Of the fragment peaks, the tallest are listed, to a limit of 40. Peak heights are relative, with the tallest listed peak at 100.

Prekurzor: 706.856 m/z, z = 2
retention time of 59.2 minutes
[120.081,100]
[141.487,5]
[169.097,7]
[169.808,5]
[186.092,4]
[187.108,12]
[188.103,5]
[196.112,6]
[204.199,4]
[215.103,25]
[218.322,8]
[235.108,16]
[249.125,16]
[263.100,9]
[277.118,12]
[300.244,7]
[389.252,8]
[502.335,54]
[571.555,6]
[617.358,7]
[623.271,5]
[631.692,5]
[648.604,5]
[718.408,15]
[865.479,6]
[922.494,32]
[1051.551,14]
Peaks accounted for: y3+ (389.252); y4+ (502.335); y5+ (617.358); y6+ (718.408); y7+ (865.479); y8+ (922.494); y9+ (1051.551); b2+ (215.103); a2+ (187.108); internal DF-CO (235.108); internal FT (249.125); internal DF (263.100); internal FE (277.118); imm. F (120.081)
Putative peptide: VDFEGFTDLRTL, 99%
Modifications: none | Theoretical neutral mass: 1411.6983 Da | Backbone bonds with an ion: 8 of 11 | Source protein: Ubiquitin 3 binding protein But2 C-terminal domain-containing protein (ALT_5687, A0AAN4PLN0) | Protein positions: 144-155

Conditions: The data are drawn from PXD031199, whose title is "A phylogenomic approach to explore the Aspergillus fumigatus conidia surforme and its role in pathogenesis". The sample: material: conidial surface peptides (trypsin shaving); medium: potato dextrose agar. The protein sample was treated with trypsin for digestion. Which instrument? Q Exactive HF.